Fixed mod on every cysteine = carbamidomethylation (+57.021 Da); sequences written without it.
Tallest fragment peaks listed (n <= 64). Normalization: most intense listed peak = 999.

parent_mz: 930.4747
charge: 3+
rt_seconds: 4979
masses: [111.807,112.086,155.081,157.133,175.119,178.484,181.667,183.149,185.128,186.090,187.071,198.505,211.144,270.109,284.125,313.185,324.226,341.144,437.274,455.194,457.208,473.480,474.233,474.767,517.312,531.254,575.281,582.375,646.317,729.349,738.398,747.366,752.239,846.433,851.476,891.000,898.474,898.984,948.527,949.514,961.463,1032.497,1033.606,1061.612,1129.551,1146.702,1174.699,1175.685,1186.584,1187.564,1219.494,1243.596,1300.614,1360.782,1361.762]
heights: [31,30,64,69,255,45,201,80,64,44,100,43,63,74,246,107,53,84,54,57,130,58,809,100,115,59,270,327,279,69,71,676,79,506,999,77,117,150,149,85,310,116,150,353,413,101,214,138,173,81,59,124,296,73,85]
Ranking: {"LAQLRPGDPILGEEGGGPADVTATPSDR": 0.99}
Molecular formula: C118H193N35O43 | Calculated mass: 2788.3992 Da | Matched intensity: 80% | Bonds covered: 19 of 27 | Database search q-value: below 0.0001 | Protein match: Inositol-1-monophosphatase SuhB (suhB, P9WKI9) | Protein's organism: Mycobacterium tuberculosis | Neutral mass: 2788.402 Da | Order not shown by the fragments: L1-A2, L4-R5, P6-D8, G12-E14, P25-D27
Peak identities: 112.086 R-NH3 immonium, 155.081 internal PG, 157.133 a2, 175.119 y1, 183.149 internal PI-CO, 185.128 b2, 187.071 internal GE, 211.144 internal PI, 270.109 internal PGD, 284.125 internal PAD, 313.185 b3, 341.144 internal GPAD, 457.208 y4-NH3, 474.233 y4, 474.767 b9++, 575.281 y5, 582.375 b5, 646.317 y6, 729.349 y7-H2O, 747.366 y7, 846.433 y8, 851.476 b8, 948.527 b9, 961.463 y9, 1032.497 y10, 1061.612 b10, 1129.551 y11, 1146.702 a11, 1174.699 b11, 1186.584 y12, 1243.596 y13, 1300.614 y14

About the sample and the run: The material is from Mycobacterium tuberculosis H37Rv. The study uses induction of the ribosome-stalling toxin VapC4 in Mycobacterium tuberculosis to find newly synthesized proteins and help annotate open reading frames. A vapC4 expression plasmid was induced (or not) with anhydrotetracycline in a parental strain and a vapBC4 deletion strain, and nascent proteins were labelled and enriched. Digestion was done with trypsin. The mass spectrometer used for acquisition was Orbitrap Eclipse.